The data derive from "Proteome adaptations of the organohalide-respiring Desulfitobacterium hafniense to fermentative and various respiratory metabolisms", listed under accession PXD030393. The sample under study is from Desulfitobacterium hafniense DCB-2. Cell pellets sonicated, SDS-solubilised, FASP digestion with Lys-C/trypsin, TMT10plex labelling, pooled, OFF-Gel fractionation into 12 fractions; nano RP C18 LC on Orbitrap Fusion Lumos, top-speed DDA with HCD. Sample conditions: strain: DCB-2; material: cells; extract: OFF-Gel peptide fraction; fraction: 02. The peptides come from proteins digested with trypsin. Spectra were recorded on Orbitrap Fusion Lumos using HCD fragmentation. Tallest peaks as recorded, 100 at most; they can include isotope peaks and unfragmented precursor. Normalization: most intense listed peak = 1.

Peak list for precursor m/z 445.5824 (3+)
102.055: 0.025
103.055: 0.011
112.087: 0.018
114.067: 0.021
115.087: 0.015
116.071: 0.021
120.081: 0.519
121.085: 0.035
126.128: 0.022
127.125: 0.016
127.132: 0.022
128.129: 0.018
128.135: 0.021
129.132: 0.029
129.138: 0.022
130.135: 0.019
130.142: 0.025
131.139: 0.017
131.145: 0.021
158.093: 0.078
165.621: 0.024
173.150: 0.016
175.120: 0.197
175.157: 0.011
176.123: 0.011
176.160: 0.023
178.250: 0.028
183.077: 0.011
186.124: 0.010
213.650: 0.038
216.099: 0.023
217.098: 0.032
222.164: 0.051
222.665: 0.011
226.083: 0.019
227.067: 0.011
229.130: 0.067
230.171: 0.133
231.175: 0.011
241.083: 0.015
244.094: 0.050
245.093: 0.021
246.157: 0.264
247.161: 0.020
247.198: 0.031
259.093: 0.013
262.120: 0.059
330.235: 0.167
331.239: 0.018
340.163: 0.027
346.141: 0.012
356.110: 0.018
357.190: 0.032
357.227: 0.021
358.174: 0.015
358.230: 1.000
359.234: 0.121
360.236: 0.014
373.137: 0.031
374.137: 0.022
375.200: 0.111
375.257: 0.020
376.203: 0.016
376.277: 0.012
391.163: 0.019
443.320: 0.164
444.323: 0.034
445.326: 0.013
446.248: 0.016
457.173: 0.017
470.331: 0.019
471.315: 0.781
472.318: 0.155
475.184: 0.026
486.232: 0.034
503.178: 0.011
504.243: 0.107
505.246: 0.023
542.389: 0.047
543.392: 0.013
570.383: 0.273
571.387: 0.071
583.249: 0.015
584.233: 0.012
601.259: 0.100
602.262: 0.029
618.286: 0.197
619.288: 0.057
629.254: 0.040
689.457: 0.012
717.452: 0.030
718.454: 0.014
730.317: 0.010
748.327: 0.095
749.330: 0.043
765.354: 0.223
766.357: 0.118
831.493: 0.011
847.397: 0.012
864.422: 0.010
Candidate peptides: {"[TMT6plex]-QIVFNEEAR": "99%"}
Calculated mass: 1333.7193 Da
Share of listed intensity explained: 90%
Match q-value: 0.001
Source protein: Chaperonin GroEL (groEL, B8FNT7)
Location: 4-12
Observed mass: 1333.725 Da
Residues whose order the peaks leave open: none
Peak annotations: 102.055 = immonium E; 112.087 = immonium R-NH3; 120.081 = immonium F; 121.085 = immonium F+i; 126.128 = tag reporter; 127.125 = tag reporter; 127.132 = tag reporter; 128.129 = tag reporter; 128.135 = tag reporter; 129.132 = tag reporter; 129.138 = tag reporter; 130.135 = tag reporter; 130.142 = tag reporter; 131.139 = tag reporter; 131.145 = tag reporter; 158.093 = y(1)-NH3; 175.120 = y(1); 176.123 = y(1)+i; 216.099 = internal NE-CO; 226.083 = internal NE-H2O; 229.130 = y(2)-NH3; 230.171 = whole tag; 231.175 = whole tag+i; 241.083 = internal EE-H2O; 244.094 = internal NE; 246.157 = y(2); 247.161 = y(2)+i; 259.093 = internal EE; 262.120 = internal FN; 330.235 = a(1); 331.239 = a(1)+i; 357.190 = y(3)-H2O; 358.174 = y(3)-NH3; 358.230 = b(1); 359.234 = b(1)+i; 360.236 = b(1)+2i; 373.137 = internal NEE; 375.200 = y(3); 376.203 = y(3)+i; 391.163 = internal FNE; 443.320 = a(2); 444.323 = a(2)+i; 445.326 = a(2)+2i; 471.315 = b(2); 472.318 = b(2)+i; 486.232 = y(4)-H2O; 504.243 = y(4); 505.246 = y(4)+i; 542.389 = a(3); 543.392 = a(3)+i; 570.383 = b(3); 571.387 = b(3)+i; 601.259 = y(5)-NH3; 602.262 = y(5)-NH3+i; 618.286 = y(5); 619.288 = y(5)+i; 689.457 = a(4); 717.452 = b(4); 718.454 = b(4)+i; 748.327 = y(6)-NH3; 749.330 = y(6)-NH3+i; 765.354 = y(6); 766.357 = y(6)+i; 831.493 = b(5); 847.397 = y(7)-NH3; 864.422 = y(7)